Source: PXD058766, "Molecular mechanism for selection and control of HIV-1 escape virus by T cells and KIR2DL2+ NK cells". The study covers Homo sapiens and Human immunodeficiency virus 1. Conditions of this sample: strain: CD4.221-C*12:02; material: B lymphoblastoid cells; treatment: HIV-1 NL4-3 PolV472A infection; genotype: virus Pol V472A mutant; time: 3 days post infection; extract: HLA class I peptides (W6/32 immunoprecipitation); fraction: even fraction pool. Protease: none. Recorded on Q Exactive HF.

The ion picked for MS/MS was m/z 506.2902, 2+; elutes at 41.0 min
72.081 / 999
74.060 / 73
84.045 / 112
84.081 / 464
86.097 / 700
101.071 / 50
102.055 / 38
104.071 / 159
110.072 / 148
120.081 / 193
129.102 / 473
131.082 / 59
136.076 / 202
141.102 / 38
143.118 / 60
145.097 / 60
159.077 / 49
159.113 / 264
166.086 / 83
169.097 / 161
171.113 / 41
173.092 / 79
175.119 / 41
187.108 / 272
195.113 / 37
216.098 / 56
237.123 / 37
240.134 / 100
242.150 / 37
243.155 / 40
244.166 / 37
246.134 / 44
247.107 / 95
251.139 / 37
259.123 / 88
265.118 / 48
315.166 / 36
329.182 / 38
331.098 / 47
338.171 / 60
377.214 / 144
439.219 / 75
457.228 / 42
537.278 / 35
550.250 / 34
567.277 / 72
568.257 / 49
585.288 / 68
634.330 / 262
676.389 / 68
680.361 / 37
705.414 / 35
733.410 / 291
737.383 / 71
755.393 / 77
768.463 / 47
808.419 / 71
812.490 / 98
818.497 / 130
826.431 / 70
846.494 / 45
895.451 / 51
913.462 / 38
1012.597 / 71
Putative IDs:
1. TAIRPHGIF - very likely
PTMs: none; Source protein: Sterol-4-alpha-carboxylate 3-dehydrogenase, decarboxylating (NSDHL, Q15738); Protein positions: 196-204; Protein's organism: Homo sapiens
Peak labels:
* 74.060 = a1
* 86.097 = immonium L/I
* 110.072 = immonium H
* 120.081 = immonium F
* 145.097 = a2
* 166.086 = y1
* 173.092 = b2
* 676.389 = b6
* 705.414 = a7
* 733.410 = b7
* 818.497 = a8
* 846.494 = b8